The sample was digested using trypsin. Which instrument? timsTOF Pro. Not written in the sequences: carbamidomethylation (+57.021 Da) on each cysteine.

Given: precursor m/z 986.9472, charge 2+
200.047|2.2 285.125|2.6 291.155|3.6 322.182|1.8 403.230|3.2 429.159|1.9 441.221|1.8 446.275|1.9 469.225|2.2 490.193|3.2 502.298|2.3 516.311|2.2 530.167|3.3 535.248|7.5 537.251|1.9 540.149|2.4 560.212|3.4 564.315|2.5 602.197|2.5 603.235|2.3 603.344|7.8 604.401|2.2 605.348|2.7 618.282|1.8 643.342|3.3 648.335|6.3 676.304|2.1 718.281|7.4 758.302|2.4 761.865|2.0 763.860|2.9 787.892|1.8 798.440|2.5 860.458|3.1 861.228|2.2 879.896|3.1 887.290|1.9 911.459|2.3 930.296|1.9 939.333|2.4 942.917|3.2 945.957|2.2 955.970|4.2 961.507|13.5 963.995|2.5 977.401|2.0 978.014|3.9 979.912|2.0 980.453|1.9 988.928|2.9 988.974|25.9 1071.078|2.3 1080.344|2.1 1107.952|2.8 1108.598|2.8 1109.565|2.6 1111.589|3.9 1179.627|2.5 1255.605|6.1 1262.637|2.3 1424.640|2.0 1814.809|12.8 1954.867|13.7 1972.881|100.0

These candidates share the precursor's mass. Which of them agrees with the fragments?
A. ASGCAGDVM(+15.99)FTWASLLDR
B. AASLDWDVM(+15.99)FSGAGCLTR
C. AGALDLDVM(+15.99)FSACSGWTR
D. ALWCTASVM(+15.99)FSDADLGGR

A

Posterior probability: 0.99
Labelled peaks:
1972.881,p
961.507,y8
1814.809,y16
603.344,y5
718.281,b8
1255.605,y10
403.230,y3
942.917,y17-NH3(2+)
860.458,y7
763.860,y13(2+)
516.311,y4
429.159,b5-H2O